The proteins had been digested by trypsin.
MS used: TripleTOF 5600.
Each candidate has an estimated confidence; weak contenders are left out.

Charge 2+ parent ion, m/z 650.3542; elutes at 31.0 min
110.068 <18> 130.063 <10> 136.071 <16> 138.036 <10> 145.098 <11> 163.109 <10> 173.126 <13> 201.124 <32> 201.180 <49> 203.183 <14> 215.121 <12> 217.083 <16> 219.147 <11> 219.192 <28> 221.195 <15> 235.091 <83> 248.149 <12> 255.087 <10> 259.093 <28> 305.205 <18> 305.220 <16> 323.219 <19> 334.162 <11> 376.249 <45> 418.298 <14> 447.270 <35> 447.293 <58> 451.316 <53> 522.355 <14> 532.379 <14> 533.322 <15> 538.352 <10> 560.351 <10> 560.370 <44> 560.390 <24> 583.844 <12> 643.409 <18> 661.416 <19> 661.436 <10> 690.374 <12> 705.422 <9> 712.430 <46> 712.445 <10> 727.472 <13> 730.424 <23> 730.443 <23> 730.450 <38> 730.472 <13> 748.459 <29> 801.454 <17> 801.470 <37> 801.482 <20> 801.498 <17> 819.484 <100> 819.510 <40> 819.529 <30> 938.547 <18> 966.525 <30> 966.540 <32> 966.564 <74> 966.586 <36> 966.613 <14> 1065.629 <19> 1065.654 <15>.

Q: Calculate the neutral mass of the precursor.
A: 1298.694 Da. Working: subtract the proton mass 1.00728 from the m/z, then multiply by 2.

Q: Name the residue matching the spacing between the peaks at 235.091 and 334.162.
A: Peak-to-peak difference 99.071; matches valine (V), residue mass 99.068.

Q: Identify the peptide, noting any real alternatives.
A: [iTRAQ8plex]-AALTSAFVTD
Certainty: firm, 99%
Lower-ranked matches: nothing close

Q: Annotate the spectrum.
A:
y2-H2O: 217.083
y2: 235.091
y3: 334.162
b1: 376.249
b2: 447.293
a3: 532.379
b3: 560.370
b4-H2O: 643.409
b4: 661.416
b5-H2O: 730.443
b5: 748.459
b6-H2O: 801.482
b6: 819.484
b7: 966.564
b8: 1065.629

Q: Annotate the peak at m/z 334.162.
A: Assignment for m/z 334.162: y3, i.e. the last 3 residues (VTD), charge 1+.